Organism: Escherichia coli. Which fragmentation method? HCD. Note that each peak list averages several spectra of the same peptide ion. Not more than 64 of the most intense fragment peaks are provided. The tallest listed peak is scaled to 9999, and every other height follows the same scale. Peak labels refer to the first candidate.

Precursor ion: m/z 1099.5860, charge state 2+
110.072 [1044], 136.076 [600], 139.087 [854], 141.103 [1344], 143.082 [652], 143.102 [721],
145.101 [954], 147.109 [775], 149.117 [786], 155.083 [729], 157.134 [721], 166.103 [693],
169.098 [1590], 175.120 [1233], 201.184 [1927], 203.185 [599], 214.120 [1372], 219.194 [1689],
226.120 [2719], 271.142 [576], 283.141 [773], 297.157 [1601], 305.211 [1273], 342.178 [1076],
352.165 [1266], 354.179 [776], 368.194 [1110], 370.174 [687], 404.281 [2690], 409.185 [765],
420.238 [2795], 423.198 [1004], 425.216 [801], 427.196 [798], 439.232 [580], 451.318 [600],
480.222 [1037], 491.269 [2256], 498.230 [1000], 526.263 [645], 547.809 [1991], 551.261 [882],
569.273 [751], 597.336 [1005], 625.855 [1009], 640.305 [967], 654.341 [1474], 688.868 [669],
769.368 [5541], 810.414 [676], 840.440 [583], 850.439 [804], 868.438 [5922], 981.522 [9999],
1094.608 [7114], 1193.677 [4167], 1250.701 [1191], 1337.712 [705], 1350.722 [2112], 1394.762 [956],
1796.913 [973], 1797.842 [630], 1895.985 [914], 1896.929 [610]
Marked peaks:
- Y immonium, 136.076
- internal-PA-CO, 141.103
- internal-AA, 143.082
- internal-GP, 155.083
- internal-PA, 169.098
- internal-AAA, 214.120
- internal-GPA, 226.120
- internal-AGAA, 271.142
- internal-GPAG, 283.141
- internal-PAGA, 297.157
- cleaved tag, 305.211
- internal-PAGAA, 368.194
- b1, 420.238
- internal-PAGAAA, 439.232
- b3, 654.341
- b4, 769.368
- a5, 840.440
- b5, 868.438
- b6, 981.522
- b7, 1094.608
- b8, 1193.677
- b9, 1250.701
- b11, 1394.762
Ranked matches:
1) [iTRAQ8plex]-DAYDVLIVGSGPAGAAAAIY | 0.99
Formula: C93[13C]7H156N23[15N]O31 | From protein: Alkyl hydroperoxide reductase subunit F (ahpF, P35340) | Residues the ladder does not order: A2-Y3, S10-G11, P12-Y20